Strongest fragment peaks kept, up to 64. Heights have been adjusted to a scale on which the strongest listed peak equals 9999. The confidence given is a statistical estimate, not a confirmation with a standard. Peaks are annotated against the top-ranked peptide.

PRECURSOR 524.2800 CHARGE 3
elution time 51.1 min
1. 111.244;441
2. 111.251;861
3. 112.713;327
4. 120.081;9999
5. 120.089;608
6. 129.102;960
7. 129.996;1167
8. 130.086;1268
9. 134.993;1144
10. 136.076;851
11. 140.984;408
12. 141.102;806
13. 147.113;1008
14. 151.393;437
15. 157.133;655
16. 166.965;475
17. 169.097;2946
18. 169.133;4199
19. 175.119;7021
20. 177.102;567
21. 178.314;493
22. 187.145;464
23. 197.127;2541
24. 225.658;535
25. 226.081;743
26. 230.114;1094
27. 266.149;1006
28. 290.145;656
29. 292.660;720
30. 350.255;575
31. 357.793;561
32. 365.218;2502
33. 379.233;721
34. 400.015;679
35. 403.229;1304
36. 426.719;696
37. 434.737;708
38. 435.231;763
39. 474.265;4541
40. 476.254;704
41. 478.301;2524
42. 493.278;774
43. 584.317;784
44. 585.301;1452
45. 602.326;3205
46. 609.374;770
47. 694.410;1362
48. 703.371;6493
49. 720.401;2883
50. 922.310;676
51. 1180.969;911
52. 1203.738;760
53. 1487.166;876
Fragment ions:
175.119  y(1)
290.145  y(2)
403.229  y(3)
474.265  y(4)
602.326  y(5)
703.371  y(6)
197.127  b(2)
365.218  b(4)
478.301  b(5)
584.317  y(5)-18
585.301  y(5)-17
292.660  y(5)-18^2+
169.133  a(2)
141.102  internal-PA-28
169.097  internal-PA
230.114  internal-TQ
266.149  internal-PPA
379.233  internal-PPAI
120.081  imm. F
Likeliest peptide: VPPAIN(deam)QFTQALDR - uncertain, 40%; else VPPAINQFTQALDR picked at isotope +1 - outside chance, 30%; else VPPAINQ(deam)FTQALDR - outside chance, 25%

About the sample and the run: Origin (species): Homo sapiens. Protease for the digest: trypsin. Precursors were fragmented using HCD.